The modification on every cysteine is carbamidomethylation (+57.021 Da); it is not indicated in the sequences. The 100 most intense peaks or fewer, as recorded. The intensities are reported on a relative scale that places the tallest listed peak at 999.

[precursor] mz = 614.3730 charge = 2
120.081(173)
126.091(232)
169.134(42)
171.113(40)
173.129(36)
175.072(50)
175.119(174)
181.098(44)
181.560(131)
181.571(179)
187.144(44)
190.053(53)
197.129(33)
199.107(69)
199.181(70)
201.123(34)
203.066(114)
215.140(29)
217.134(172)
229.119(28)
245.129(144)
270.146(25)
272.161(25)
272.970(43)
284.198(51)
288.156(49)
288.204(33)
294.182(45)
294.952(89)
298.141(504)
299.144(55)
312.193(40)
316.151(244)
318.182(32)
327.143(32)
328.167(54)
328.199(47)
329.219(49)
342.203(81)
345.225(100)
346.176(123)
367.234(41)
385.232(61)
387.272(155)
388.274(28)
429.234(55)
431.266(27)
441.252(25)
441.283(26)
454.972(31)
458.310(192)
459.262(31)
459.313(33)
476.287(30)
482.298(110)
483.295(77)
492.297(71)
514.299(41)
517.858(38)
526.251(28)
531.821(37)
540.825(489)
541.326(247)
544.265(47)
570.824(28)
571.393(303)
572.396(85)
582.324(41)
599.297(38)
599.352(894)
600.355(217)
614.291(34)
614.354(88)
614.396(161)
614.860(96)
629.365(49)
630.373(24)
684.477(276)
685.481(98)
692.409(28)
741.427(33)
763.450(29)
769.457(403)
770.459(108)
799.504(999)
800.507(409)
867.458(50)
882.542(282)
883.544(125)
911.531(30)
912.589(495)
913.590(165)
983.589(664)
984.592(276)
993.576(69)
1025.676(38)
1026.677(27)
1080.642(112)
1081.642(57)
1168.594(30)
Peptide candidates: {"DSLIDIILK[Acetyl]R": "99%"}
Modified residues: acetylation on K9 | Formula: C55H98N14O17 | Bonds covered: 8 of 9 | Residues the ladder does not order: D1-S2
Ion assignments: 799.504 -> y6 | 298.141 -> b3-H2O | 912.589 -> y7 | 800.507 -> y6 isotope | 571.393 -> y4 | 684.477 -> y5 | 316.151 -> b3 | 126.091 -> imm K(ac)-NH3 | 458.310 -> y3 | 175.119 -> y1 | 913.590 -> y7 isotope | 203.066 -> b2 | 345.225 -> y2 | 685.481 -> y5 isotope | 572.396 -> y4 isotope | 342.203 -> internal LID | 429.234 -> b4 | 299.144 -> b3-H2O isotope | 175.072 -> a2 | 288.156 -> a3 | 544.265 -> b5 | 328.199 -> y2-NH3 | 1025.676 -> y8 | 459.313 -> y3 isotope | 526.251 -> b5-H2O | 1026.677 -> y8 isotope | 441.283 -> y3-NH3

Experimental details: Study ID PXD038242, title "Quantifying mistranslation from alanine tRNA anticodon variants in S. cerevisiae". Organism: Saccharomyces cerevisiae. The sample: material: cells; medium: medium lacking leucine and uracil. Proteolysis was carried out with trypsin. Instrument: Orbitrap Eclipse; fragmentation: HCD.